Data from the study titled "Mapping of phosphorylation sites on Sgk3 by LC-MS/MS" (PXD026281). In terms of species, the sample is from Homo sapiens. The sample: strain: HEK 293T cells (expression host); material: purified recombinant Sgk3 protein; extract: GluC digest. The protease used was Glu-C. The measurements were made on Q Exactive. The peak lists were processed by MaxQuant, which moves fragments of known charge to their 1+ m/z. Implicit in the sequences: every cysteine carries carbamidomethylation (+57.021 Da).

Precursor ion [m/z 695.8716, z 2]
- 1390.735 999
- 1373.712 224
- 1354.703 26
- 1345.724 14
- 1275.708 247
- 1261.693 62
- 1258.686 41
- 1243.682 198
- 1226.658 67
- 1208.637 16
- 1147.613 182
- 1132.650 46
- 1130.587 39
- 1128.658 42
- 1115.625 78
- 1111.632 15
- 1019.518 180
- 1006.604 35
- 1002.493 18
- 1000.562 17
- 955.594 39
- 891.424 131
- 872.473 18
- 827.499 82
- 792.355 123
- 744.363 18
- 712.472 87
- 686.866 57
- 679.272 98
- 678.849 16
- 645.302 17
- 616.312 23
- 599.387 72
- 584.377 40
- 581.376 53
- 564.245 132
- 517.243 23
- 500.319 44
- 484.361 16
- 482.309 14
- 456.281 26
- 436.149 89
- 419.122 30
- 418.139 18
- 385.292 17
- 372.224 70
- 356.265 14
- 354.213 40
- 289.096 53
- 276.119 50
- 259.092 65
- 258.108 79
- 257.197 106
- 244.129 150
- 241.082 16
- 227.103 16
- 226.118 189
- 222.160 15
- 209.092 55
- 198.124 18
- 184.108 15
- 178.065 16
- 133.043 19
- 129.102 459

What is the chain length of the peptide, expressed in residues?
11 residues long.

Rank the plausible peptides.
- DKKKVLDKCQE (very high)

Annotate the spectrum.
1390.74 is p+; 1275.71 is y_10+; 1243.68 is b_10+; 226.12 is b_2-H2O+; 1147.61 is y_9+; 1019.52 is y_8+; 244.13 is b_2+; 564.25 is y_4+; 891.42 is y_7+; 792.36 is y_6+; 257.20 is int(KK); 679.27 is y_5+; 436.15 is y_3+; 712.47 is b_6+; 827.50 is b_7+; 258.11 is y_2-H2O+; 1115.63 is b_9+; 599.39 is b_5+; 372.22 is b_3+; 1226.66 is b_10-NH3+; 259.09 is y_2-NH3+; 686.87 is p-H2O++; 289.10 is int(CQ); 581.38 is b_5-H2O+; 276.12 is y_2+; 500.32 is b_4+; 1258.69 is y_10-NH3+; 354.21 is b_3-H2O+; 1130.59 is y_9-NH3+; 955.59 is b_8+; 419.12 is y_3-NH3+; 456.28 is int(KVLD); 517.24 is int(LDKC); 133.04 is imm. C(cam); 1002.49 is y_8-NH3+; 418.14 is y_3-H2O+; 385.29 is int(KKK); 227.10 is b_2-NH3+; 484.36 is int(KKKV); 356.27 is int(KKV); 482.31 is b_4-H2O+

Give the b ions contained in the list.
b2, b3, b4, b5, b6, b7, b8, b9 and b10.

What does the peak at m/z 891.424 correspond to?
m/z 891.424 is identified as y_7+, representing the last 7 residues (VLDKCQE), charge 1+.

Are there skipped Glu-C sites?
None.